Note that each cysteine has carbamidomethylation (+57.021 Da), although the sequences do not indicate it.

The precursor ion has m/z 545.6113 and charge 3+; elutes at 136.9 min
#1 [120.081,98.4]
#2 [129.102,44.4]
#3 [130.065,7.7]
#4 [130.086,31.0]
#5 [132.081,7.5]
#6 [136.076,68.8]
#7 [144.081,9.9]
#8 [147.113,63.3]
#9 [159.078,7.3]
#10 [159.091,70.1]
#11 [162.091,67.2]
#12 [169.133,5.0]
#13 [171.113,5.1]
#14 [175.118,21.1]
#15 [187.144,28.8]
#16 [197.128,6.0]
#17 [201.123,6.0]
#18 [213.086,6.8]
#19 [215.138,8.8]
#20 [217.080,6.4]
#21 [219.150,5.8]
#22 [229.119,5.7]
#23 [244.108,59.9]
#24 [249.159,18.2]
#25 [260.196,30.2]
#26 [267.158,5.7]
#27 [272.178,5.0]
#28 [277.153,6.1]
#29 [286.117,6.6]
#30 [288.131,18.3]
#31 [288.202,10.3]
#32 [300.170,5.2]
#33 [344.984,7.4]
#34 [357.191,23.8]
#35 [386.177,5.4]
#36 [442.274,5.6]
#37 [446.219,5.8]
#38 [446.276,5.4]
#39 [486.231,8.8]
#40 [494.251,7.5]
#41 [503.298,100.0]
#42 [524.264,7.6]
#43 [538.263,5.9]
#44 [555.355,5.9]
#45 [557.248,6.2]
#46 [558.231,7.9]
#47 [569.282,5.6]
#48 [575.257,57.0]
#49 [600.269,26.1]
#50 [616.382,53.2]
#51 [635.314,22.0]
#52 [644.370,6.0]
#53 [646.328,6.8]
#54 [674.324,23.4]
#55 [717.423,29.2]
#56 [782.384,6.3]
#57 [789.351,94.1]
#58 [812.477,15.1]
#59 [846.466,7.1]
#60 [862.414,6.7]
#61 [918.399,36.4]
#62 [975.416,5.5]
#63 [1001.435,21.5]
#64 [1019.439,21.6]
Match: [+42.0106]-FNRDVDETIGWIK 0.80
Identified fragments: y1 +K (147.113), y2 +I (260.196), y3 +W (446.276), y4 +G (503.298), y5 +I (616.382), y6 +T (717.423), y7 +E (846.466), b4 (575.257), b4 2+ (288.131), b5 +V (674.324), b6 +D (789.351), b7 +E (918.399), b8 +T (1019.439), y1-H2O (129.102), y1-NH3 (130.086), b2-H2O (286.117), b4-H2O (557.248), b4-NH3 (558.231), b6-H2O 2+ (386.177), b8-H2O (1001.435), a1 (162.091), a5 (646.328), int IG (171.113), int TI-CO (187.144), int TI-H2O (197.128), int TI (215.138), int GW (244.108), int WI-CO (272.178), int WI (300.170), int IGW (357.191), int RDVD (486.231), imm F (120.081), imm W (159.091)

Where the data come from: The biological source of the sample is Mus musculus. Experimental condition: material: whole brain lysate immunoprecipitate; treatment: control IgG IP; extract: gel plug in-gel tryptic digest. The digest was prepared with trypsin. The measurements were made on Q Exactive Plus.